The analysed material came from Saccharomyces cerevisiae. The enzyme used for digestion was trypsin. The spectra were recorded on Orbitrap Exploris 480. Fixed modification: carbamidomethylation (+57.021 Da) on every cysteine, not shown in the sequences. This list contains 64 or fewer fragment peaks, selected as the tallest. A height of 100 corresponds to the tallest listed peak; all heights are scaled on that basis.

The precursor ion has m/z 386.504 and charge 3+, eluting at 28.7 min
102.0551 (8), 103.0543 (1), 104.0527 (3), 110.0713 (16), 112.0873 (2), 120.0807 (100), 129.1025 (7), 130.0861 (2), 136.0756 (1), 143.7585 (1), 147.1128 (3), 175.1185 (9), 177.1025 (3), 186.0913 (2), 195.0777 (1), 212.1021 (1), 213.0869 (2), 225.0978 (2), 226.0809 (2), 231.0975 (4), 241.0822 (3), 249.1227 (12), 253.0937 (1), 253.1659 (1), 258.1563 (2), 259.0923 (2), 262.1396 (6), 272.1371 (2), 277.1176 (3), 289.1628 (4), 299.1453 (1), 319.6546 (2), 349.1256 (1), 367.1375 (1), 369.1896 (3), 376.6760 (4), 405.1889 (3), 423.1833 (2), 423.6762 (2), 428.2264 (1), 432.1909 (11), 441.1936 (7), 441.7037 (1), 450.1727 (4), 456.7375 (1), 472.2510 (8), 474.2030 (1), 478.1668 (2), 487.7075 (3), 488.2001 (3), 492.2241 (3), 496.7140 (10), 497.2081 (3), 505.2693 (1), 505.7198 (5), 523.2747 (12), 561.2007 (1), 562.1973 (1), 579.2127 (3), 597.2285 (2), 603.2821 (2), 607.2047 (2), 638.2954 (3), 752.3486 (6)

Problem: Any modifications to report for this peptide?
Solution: None.

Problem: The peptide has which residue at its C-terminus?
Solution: Arginine, written R.

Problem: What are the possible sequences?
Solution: FEENDHPNR 0.99

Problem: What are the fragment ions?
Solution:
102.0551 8 E immonium
103.0543 1 unknown
104.0527 3 unknown
110.0713 16 H immonium
112.0873 2 R-NH3 immonium
120.0807 100 F immonium
129.1025 7 unknown
130.0861 2 unknown
136.0756 1 unknown
143.7585 1 unknown
147.1128 3 unknown
175.1185 9 y_1
177.1025 3 unknown
186.0913 2 unknown
195.0777 1 unknown
212.1021 1 int. PN
213.0869 2 unknown
225.0978 2 int. DH-CO
226.0809 2 unknown
231.0975 4 int. EE-CO
241.0822 3 int. EE-H2O
249.1227 12 a_2
253.0937 1 int. DH
253.1659 1 unknown
258.1563 2 unknown
259.0923 2 int. EE
262.1396 6 y_4++
272.1371 2 y_2-NH3
277.1176 3 b_2
289.1628 4 y_2
299.1453 1 unknown
319.6546 2 y_5++
349.1256 1 unknown
367.1375 1 int. NDH
369.1896 3 y_3-NH3
376.6760 4 y_6++
405.1889 3 unknown
423.1833 2 unknown
423.6762 2 unknown
428.2264 1 unknown
432.1909 11 y_7-H2O++
441.1936 7 y_7++
441.7037 1 unknown
450.1727 4 unknown
456.7375 1 unknown
472.2510 8 unknown
474.2030 1 unknown
478.1668 2 unknown
487.7075 3 unknown
488.2001 3 unknown
492.2241 3 unknown
496.7140 10 y_8-H2O++
497.2081 3 y_8-NH3++
505.2693 1 unknown
505.7198 5 y_8++
523.2747 12 y_4
561.2007 1 unknown
562.1973 1 unknown
579.2127 3 unknown
597.2285 2 unknown
603.2821 2 unknown
607.2047 2 unknown
638.2954 3 y_5
752.3486 6 y_6

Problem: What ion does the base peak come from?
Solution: That's F immonium at m/z 120.0807, in other words the immonium ion of phenylalanine.